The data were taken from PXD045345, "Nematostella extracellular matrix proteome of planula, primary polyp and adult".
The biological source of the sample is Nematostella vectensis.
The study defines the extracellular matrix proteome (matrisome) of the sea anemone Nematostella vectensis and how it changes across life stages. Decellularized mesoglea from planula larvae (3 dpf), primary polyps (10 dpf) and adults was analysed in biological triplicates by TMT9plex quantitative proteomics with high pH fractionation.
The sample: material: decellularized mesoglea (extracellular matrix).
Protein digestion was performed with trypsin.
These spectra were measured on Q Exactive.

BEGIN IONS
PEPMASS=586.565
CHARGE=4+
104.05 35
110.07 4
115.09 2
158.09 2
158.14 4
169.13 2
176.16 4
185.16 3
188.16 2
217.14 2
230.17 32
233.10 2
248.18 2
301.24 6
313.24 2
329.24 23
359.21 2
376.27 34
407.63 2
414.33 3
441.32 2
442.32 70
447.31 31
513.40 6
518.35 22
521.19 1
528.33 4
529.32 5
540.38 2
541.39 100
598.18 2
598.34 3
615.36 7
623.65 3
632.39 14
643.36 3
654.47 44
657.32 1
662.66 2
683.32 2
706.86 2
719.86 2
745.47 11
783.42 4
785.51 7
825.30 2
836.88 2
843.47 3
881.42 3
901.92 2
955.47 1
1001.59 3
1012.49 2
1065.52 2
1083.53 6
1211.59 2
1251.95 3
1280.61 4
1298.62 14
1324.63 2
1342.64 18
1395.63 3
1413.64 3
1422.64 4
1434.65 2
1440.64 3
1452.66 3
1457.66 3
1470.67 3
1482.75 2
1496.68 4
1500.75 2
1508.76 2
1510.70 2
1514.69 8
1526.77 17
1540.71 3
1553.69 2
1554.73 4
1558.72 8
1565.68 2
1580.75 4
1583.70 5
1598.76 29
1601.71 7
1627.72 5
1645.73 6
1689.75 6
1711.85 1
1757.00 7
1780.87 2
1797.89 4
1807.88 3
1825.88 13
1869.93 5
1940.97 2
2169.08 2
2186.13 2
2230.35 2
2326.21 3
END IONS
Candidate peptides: {"[TMT6plex]-VLVIMTDSQATGDLNAAK[TMT6plex] and a calcium ion in place of two protons (+37.947 Da), position not fixed by the fragments": "fairly confident"}
Species: Nematostella vectensis
Ions assigned: b3 541.39; b2 442.32; b4 654.47; M immonium 104.05; y1 376.27; intact tag 230.17; y2 447.31; b13 1598.76; b1 329.24; y3 518.35; y11 1342.64; y4 632.39; b15 1825.88; y5 745.47; y13 1558.72; b5 785.51; y4-17 615.36; y14 1689.75; a1 301.24; a3 513.40; b13-18 1580.75; a15 1797.89; b15-18 1807.88; y13-18 1540.71; b7 1001.59; a2 414.33; y12 1457.66; y6-17 881.42; y12-17 1440.64; y15^2+ 901.92; y14-17^2+ 836.88; y11-18 1324.63; internal MT 233.10; b14 1711.85; y7 955.47